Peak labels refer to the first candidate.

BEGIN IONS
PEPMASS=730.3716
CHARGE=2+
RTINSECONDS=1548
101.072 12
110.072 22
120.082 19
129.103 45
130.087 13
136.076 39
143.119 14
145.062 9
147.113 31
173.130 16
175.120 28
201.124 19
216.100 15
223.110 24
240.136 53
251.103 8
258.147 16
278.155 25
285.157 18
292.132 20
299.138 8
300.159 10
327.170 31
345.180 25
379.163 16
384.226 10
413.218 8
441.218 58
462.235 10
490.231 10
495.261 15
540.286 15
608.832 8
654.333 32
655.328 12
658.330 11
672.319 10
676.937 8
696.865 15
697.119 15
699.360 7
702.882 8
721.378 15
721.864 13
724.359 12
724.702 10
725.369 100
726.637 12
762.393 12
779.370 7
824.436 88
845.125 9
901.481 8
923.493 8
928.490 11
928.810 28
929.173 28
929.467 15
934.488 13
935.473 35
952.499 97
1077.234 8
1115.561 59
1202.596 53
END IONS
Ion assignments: [(147.113, "y1 +K"), (278.155, "y2 +M"), (441.218, "y3 +Y"), (540.286, "y4 +V"), (654.333, "y5 +N"), (725.369, "y6 +A"), (824.436, "y7 +V"), (952.499, "y8 +Q"), (1115.561, "y9 +Y"), (1202.596, "y10 +S"), (145.062, "b2 +GS"), (258.147, "b3 +L"), (345.180, "b4 +S"), (129.103, "y1-H2O"), (130.087, "y1-NH3"), (935.473, "y8-NH3"), (240.136, "b3-H2O"), (327.170, "b4-H2O"), (490.231, "b5-H2O"), (721.864, "precursor-NH3 2+"), (173.130, "SL-CO internal"), (201.124, "SL internal"), (223.110, "SY-CO internal"), (251.103, "SY internal"), (285.157, "VAN internal"), (292.132, "YQ internal"), (379.163, "SYQ internal"), (384.226, "VANV internal"), (413.218, "QVAN internal"), (462.235, "YQVA internal"), (101.072, "Q immonium"), (136.076, "Y immonium")]
Assignment: GSLSYQVANVYMK 99%
Precursor error: +7.5 ppm
Bonds covered: 11 of 12
From protein: Lambda repressor-like, DNA-binding domain protein (DEACI_1504, A0A8S0WYM4)
Protein's organism: Acididesulfobacillus acetoxydans
Measured neutral mass: 1458.729 Da
Stretches of unproven order: G1-S2

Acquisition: In terms of species, the sample is from Acididesulfobacillus acetoxydans. Sample details: strain: DSM 29876; material: cells; medium: anoxic basal medium with glycerol and yeast extract; time: mid-exponential phase; treatment: sulfate as electron acceptor (20 mM sulfate). Digestion: trypsin. Tandem mass spectra were obtained on Orbitrap Exploris 480 by means of HCD fragmentation.